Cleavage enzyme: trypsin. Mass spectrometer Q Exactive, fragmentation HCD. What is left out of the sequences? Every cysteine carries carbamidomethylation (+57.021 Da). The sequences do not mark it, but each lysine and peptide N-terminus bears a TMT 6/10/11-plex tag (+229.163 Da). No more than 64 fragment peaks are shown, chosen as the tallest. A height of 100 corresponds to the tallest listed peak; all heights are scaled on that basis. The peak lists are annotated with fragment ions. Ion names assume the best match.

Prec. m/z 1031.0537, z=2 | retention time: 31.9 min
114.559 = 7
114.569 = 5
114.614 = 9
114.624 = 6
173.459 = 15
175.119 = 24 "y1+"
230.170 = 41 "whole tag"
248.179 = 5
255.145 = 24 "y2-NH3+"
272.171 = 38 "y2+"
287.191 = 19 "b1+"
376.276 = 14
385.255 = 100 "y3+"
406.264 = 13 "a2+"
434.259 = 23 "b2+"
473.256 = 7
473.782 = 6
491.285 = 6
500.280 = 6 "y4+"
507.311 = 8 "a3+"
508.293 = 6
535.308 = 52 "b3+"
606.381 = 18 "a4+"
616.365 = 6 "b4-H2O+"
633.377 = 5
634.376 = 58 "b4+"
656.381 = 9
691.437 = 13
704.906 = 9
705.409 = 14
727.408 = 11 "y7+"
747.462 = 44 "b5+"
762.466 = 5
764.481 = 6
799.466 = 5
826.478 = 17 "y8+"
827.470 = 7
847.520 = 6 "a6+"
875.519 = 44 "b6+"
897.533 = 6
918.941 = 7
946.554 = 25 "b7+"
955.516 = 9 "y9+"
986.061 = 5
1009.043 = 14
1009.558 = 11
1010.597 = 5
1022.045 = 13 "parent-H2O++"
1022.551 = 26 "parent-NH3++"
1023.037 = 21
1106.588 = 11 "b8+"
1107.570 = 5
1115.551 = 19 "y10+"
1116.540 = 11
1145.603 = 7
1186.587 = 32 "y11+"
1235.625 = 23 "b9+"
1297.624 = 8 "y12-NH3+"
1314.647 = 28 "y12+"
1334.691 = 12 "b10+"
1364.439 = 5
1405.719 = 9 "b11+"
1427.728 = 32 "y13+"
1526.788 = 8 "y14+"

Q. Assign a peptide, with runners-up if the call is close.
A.
1. GFTVLQACEVAGVDIPR (99%)

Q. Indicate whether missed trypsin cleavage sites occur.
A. The peptide contains none.